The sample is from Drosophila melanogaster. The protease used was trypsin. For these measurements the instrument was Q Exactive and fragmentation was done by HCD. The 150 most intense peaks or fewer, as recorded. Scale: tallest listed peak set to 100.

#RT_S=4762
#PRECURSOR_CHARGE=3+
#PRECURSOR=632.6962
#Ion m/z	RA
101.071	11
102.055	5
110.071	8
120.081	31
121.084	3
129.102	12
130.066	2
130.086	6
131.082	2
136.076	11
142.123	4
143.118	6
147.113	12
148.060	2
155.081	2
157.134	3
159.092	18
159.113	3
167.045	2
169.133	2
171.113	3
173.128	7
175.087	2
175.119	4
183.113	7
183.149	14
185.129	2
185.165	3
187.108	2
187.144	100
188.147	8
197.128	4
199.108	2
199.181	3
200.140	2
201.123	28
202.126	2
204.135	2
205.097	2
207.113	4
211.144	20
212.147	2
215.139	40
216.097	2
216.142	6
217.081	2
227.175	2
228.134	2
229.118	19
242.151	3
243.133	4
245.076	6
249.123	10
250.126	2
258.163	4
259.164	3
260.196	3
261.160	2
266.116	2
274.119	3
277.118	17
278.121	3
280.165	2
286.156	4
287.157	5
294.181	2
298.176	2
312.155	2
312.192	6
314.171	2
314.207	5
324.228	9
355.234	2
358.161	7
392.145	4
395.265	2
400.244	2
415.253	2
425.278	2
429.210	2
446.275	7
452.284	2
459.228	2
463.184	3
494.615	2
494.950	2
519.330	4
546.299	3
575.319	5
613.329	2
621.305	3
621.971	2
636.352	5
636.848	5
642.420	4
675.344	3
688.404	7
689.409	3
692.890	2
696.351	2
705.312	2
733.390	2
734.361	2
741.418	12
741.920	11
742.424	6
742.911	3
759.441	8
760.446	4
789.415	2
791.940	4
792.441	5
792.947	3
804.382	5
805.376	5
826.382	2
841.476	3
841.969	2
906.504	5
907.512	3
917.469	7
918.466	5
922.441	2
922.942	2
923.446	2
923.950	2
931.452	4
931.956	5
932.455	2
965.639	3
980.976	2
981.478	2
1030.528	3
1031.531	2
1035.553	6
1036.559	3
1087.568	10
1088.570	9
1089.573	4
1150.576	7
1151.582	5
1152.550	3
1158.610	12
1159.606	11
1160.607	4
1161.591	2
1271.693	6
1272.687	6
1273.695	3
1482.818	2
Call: TLVTPLLAGLLEENREK
Match probability: 99%
Modifications: none
Calculated mass: 1895.0728 Da
Protein match: SD10041p (IKKepsilon, Q86PE7)
Organism: Drosophila melanogaster
Residues whose order the peaks leave open: T1-L2, G9-L10, N14-E16
Marked peaks: 147.113 = y1+, 546.299 = y4+, 675.344 = y5+, 804.382 = y6+, 917.469 = y7+, 1087.568 = y9+, 1158.610 = y10+, 1271.693 = y11+, 636.352 = y11++, 692.890 = y12++, 741.418 = y13++, 791.940 = y14++, 841.476 = y15++, 215.139 = b2+, 314.207 = b3+, 415.253 = b4+, 129.102 = y1-H2O+, 130.086 = y1-NH3+, 130.066 = y2-NH3++, 197.128 = b2-H2O+, 187.144 = a2+, 242.151 = LAG internal, 280.165 = VTP-H2O internal, 294.181 = TPL-H2O internal, 298.176 = VTP internal, 312.192 = TPL internal, 324.228 = PLL internal, 355.234 = LLAG internal, 395.265 = PLLA internal, 425.278 = TPLL internal, 452.284 = PLLAG internal, 102.055 = imm E, 188.147 = a2+ iso1, 216.142 = b2+ iso1, 636.848 = y11++ iso1, 741.920 = y13++ iso1, 742.424 = y13++ iso2, 792.441 = y14++ iso1, 792.947 = y14++ iso2, 918.466 = y7+ iso1, 1088.570 = y9+ iso1, 1089.573 = y9+ iso2, 1159.606 = y10+ iso1, 1160.607 = y10+ iso2, 1272.687 = y11+ iso1, 1273.695 = y11+ iso2